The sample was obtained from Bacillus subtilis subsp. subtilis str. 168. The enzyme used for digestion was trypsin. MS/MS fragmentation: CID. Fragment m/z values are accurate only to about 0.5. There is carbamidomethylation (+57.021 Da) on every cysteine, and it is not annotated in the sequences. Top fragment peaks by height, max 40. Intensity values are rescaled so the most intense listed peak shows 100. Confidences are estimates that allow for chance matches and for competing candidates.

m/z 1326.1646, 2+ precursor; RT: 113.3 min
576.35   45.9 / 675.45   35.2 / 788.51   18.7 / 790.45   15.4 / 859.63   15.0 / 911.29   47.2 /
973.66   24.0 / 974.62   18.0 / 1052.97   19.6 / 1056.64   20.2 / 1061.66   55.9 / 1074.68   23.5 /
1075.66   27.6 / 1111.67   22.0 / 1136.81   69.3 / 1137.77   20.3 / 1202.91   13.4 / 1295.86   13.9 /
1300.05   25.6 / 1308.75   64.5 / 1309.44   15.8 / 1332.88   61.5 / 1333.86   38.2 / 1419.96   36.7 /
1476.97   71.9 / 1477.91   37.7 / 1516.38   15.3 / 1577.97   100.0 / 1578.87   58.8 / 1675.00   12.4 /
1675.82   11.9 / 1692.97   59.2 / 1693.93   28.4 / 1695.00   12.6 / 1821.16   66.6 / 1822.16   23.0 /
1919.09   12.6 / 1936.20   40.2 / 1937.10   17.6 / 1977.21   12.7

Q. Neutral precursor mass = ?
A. By the relation M = (m/z − 1.00728) × 2, M is 2650.315 Da.

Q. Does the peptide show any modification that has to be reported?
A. None to report.

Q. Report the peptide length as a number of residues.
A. The peptide is 23 residues long.

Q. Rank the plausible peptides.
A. ETTVVWDKDTGSPVYNAIVWQSR [0.99]

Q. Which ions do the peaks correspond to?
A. y4 = 576.35, y5 = 675.45, y6 = 788.51, y7 = 859.63, y16^2 = 911.29, y8 = 973.66, y8 isotope = 974.62, y18-18^2 = 1052.97, b9-18 = 1056.64, y18^2 = 1061.66, b9 = 1074.68, y9 = 1136.81, y9 isotope = 1137.77, y11 = 1332.88, y11 isotope = 1333.86, y12 = 1419.96, y13 = 1476.97, y13 isotope = 1477.91, y14 = 1577.97, y14 isotope = 1578.87, y15-18 = 1675.00, y15-18 isotope = 1675.82, y15 = 1692.97, y15 isotope = 1693.93, y16 = 1821.16, y16 isotope = 1822.16, y17-17 = 1919.09, y17 = 1936.20, y17 isotope = 1937.10, b18 = 1977.21

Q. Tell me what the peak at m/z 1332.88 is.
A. The peak at m/z 1332.88 is assigned to y11, which represents the last 11 residues (PVYNAIVWQSR), charge 1+.

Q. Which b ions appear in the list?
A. b9 and b18.

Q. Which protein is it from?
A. Glycerol kinase (glpK, P18157), residues 83 to 105.

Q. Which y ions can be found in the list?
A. y4, y5, y6, y7, y8, y9, y11, y12, y13, y14, y15, y16, y17 and y18.